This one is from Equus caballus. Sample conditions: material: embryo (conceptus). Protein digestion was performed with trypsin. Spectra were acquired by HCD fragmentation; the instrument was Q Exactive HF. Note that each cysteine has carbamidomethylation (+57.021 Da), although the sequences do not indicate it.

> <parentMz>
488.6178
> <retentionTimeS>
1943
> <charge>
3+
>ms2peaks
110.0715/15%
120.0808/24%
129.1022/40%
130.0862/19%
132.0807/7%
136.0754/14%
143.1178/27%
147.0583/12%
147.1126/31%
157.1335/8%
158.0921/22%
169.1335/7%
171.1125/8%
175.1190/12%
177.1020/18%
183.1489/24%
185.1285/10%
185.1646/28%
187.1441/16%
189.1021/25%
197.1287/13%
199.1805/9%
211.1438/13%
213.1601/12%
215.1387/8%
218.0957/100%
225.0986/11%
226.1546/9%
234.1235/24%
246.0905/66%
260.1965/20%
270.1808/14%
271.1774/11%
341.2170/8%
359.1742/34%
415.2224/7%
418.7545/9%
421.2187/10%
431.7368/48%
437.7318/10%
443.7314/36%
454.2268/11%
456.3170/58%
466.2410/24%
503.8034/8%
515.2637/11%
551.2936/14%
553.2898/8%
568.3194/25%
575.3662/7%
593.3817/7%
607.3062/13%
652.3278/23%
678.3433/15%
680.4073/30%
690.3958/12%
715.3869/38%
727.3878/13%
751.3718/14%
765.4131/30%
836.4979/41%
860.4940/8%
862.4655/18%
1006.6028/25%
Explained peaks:
147.1126: y1
260.1965: y2
456.3170: y4
593.3817: y5
680.4073: y6
836.4979: y8
418.7545: y8++
1006.6028: y10
503.8034: y10++
246.0905: b2
359.1742: b3
515.2637: b5
553.2898: b11++
129.1022: y1-H2O
130.0862: y1-NH3
147.0583: a1
218.0957: a2
270.1808: LVG internal
341.2170: ALVG internal
421.2187: VSHP internal
110.0715: immonium H
Suggested sequence: (+43.01)-MALVGLGVSHPVLK (confidence 0.85)
Chemical formula: C66H114N18O17S
Monoisotopic mass: 1462.8330 Da
Precursor mass error: -1.0 ppm
Share of listed intensity explained: 44%
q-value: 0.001
Precursor neutral mass: 1462.832 Da
Order not fixed by the main ion series: M1-A2, G7-V8